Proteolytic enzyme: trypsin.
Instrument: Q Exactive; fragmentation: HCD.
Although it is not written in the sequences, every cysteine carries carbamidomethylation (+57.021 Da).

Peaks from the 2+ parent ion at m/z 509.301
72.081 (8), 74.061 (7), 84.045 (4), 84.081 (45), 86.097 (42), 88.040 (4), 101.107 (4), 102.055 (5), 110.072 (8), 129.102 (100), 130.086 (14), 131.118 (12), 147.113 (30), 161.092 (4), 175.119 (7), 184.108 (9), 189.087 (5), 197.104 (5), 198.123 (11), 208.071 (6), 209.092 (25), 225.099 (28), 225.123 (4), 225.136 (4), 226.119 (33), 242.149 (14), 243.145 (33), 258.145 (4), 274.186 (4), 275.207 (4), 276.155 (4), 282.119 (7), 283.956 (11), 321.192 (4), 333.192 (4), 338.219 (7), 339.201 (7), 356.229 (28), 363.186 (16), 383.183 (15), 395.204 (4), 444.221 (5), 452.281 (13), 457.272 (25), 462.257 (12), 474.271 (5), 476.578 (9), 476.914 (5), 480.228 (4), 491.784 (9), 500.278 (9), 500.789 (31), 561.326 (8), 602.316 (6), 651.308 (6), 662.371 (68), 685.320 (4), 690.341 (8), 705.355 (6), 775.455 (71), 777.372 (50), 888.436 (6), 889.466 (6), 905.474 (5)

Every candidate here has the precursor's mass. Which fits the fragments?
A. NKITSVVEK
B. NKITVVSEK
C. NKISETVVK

Candidate B, NKITVVSEK. Totals of matched b and y ions: 9 for A, 11 for B and 6 for C.

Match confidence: 99%
Matched peaks: 147.113 (y1), 276.155 (y2), 363.186 (y3), 462.257 (y4), 561.326 (y5), 662.371 (y6), 775.455 (y7), 452.281 (y8(2+)), 243.145 (b2), 356.229 (b3), 457.272 (b4), 129.102 (y1-H2O), 130.086 (y1-NH3), 258.145 (y2-H2O), 225.136 (b2-H2O), 226.119 (b2-NH3), 338.219 (b3-H2O), 339.201 (b3-NH3), 500.789 (precursor-NH3(2+)), 72.081 (imm. V), 74.061 (imm. T), 84.045 (imm. E-H2O), 84.081 (imm. K-NH3), 86.097 (imm. L/I), 101.107 (imm. K), 102.055 (imm. E)